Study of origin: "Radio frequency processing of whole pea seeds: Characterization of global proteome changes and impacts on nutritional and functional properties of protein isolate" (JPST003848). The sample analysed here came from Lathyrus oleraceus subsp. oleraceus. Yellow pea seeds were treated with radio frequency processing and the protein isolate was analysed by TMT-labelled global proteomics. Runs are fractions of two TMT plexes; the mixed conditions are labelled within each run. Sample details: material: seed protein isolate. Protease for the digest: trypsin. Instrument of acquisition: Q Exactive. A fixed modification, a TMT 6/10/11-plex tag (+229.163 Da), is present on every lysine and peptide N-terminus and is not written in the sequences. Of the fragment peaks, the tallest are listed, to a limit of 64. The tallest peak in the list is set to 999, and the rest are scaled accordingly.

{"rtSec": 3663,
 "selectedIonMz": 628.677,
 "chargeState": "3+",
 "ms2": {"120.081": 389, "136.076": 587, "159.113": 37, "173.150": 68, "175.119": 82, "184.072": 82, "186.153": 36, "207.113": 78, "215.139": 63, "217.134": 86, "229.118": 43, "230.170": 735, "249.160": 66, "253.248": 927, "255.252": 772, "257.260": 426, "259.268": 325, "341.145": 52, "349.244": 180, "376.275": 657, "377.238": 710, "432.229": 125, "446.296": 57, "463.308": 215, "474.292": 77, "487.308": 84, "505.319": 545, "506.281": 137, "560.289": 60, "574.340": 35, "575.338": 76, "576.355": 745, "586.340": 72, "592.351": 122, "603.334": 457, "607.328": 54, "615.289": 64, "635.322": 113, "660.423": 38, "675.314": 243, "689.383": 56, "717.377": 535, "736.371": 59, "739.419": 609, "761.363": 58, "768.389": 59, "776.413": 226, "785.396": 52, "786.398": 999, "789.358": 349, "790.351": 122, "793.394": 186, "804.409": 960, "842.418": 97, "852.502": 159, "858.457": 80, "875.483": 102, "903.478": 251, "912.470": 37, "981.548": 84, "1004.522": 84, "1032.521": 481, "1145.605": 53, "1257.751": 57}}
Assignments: y1+ 376.28 | y2+ 505.32 | y3+ 576.36 | y4+ 739.42 | y5+ 852.50 | y6+ 981.55 | b1+ 377.24 | b2+ 474.29 | b3+ 603.33 | b4+ 717.38 | b5+ 804.41 | b6+ 903.48 | b7+ 1032.52 | b8+ 1145.61 | y2-H2O+ 487.31 | b5-H2O+ 786.40 | a1+ 349.24 | a2+ 446.30 | a3+ 575.34 | a4+ 689.38 | a5+ 776.41 | a6+ 875.48 | a7+ 1004.52 | int(VE) 229.12 | int(PEN) 341.15 | immonium F 120.08 | immonium Y 136.08 | whole tag 230.17
Rank 1: FPENSVELYAEK, probability 99%
Theoretical neutral mass: 1883.0082 Da
Intensity explained: 65%
Order taken from the database: none
Likely also present: SDQDNPFIFESK, 3+, precursor 629.00. Ions: b2+ 432.23 | y2+ 463.31 | b3+ 560.29 | y3+ 592.35 | b4+ 675.31 | b5+ 789.36